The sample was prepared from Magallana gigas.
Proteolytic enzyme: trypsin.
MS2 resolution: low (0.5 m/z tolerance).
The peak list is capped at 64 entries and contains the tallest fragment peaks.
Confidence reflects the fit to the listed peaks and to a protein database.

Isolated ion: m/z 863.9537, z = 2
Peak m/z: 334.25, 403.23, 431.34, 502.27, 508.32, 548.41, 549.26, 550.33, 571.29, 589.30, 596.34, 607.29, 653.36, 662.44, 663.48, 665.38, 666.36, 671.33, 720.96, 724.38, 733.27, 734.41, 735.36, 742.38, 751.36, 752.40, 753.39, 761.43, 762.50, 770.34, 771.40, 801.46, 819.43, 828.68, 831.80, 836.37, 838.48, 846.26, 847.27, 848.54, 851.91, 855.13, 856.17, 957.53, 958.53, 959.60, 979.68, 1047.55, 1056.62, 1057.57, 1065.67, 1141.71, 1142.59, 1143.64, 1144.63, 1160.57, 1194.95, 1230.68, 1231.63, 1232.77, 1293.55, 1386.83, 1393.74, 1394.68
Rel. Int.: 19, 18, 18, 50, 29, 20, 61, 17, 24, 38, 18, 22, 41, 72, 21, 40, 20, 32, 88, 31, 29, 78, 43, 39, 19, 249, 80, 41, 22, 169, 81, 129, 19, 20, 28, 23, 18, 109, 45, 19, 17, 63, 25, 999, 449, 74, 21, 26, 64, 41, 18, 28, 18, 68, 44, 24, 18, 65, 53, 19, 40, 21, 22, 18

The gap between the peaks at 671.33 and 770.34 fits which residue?
That is a gap of 99.01, so it matches valine (V) (residue mass 99.07).

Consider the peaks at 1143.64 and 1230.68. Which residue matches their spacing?
The peaks are 87.04 apart, matching serine (S) with residue mass 87.03.

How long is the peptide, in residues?
Peptide length = 16 residues.

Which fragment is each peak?
549.26 (y5) | 662.44 (y6) | 761.43 (y7) | 957.53 (y9) | 1056.62 (y10) | 1143.64 (y11) | 1230.68 (y12) | 1393.74 (y13) | 671.33 (b6) | 770.34 (b7) | 1065.67 (b10) | 653.36 (b6-H2O) | 752.40 (b7-H2O) | 1047.55 (b10-H2O) | 1160.57 (b11-H2O) | 742.38 (a7) | 855.13 (parent-H2O²⁺) | 550.33 (y5 M+1) | 663.48 (y6 M+1) | 762.50 (y7 M+1) | 771.40 (b7 M+1) | 958.53 (y9 M+1) | 1057.57 (y10 M+1) | 1144.63 (y11 M+1) | 1231.63 (y12 M+1)

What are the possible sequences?
VYAYSSVPVVITDGTR
Confidence: 99%
Could also be: -